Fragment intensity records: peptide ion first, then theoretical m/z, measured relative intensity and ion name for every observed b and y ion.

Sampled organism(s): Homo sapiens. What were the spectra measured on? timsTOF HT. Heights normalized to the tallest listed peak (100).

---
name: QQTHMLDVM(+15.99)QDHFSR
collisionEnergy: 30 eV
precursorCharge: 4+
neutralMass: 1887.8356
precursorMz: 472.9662
mass: [331.156, 409.219, 477.229, 518.237, 546.278, 626.271, 661.305, 672.290, 789.364, 936.399, 1150.495]
int: [72, 81, 43, 100, 54, 43, 78, 32, 47, 29, 49]
ann: ["y5 2+", "y3", "b8 2+", "y8 2+", "y4", "b5", "y5", "b11 2+", "y6", "y7", "y9"]

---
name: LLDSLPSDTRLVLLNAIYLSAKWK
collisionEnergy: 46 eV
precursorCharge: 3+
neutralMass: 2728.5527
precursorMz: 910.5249
mass: [333.192, 342.202, 429.234, 461.287, 542.318, 768.953, 825.975, 895.504, 945.072, 1002.586, 1008.588, 1094.628, 1151.170, 1252.200, 1308.742]
int: [42, 39, 43, 13, 31, 29, 59, 29, 30, 18, 18, 100, 40, 24, 30]
ann: ["y2", "b3", "b4", "y3", "b5", "b14 2+", "b15 2+", "y7", "y16 2+", "y17 2+", "y8", "y19 2+", "y20 2+", "y22 2+", "y23 2+"]

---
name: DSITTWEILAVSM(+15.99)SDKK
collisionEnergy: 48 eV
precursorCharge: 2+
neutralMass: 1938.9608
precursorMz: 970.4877
mass: [275.208, 316.150, 390.235, 624.302, 711.334, 810.403, 833.368, 881.440, 946.452, 994.524, 1059.536, 1107.608, 1236.650, 1523.777]
int: [41, 72, 70, 42, 48, 100, 83, 46, 41, 30, 96, 50, 39, 69]
ann: ["y2", "b3", "y3", "y5", "y6", "y7", "b7", "y8", "b8", "y9", "b9", "y10", "y11", "y13"]

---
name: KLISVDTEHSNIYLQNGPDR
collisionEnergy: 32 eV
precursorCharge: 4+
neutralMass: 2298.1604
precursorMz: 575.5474
mass: [194.103, 290.146, 387.199, 442.302, 444.220, 512.277, 541.371, 555.793, 558.263, 612.815, 669.357, 686.322, 750.888, 799.406, 807.430, 886.488, 962.469, 1029.498, 1337.706]
int: [47, 36, 27, 34, 42, 47, 29, 46, 38, 100, 66, 24, 25, 27, 36, 26, 22, 17, 22]
ann: ["y3 2+", "y2", "y3", "b4", "y4", "b9 2+", "b5", "b10 2+", "y5", "b11 2+", "b12 2+", "y6", "b13 2+", "y7", "b14 2+", "b8", "y8", "y18 2+", "b12"]